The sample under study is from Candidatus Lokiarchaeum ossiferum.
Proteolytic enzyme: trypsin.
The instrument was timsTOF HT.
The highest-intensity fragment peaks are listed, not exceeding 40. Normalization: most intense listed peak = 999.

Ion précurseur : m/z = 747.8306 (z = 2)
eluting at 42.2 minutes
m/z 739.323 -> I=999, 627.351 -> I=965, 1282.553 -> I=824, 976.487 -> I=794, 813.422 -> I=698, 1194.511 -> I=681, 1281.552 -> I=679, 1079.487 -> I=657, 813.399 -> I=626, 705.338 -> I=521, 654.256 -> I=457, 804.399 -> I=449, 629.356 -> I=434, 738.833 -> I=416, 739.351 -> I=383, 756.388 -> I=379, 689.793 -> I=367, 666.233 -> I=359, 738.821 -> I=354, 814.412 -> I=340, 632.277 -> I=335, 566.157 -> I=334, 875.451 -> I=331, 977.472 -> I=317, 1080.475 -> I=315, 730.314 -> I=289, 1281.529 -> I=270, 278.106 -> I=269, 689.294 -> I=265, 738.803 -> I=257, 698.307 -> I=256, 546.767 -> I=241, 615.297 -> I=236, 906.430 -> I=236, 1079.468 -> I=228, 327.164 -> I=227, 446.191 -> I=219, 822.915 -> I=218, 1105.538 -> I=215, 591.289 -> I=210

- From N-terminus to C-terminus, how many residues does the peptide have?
  13 residues long.

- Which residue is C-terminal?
  K (lysine).

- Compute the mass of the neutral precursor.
  1493.647 Da, obtained as 2 × (m/z − 1.00728).

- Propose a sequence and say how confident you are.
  {"VNSDCYGEGFLYK": 0.99}

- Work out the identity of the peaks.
  y5 627.351, y6 756.388, y7 813.422, y8 976.487, y9 1079.487, y10 1194.511, y11 1281.552, y12²⁺ 698.307, y11-H2O²⁺ 632.277, y12-H2O²⁺ 689.294, y12-NH3²⁺ 689.793, p-H2O²⁺ 738.821, p-NH3²⁺ 739.323, y11 13C 1282.553

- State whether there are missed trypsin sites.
  Missed cleavages: none.

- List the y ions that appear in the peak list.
  y5, y6, y7, y8, y9, y10, y11 and y12.

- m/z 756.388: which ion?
  At m/z 756.388: y6, corresponding to the last 6 residues (EGFLYK), charge 1+.

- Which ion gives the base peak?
  m/z 739.323 is due to p-NH3²⁺, that is, the whole peptide after loss of ammonia.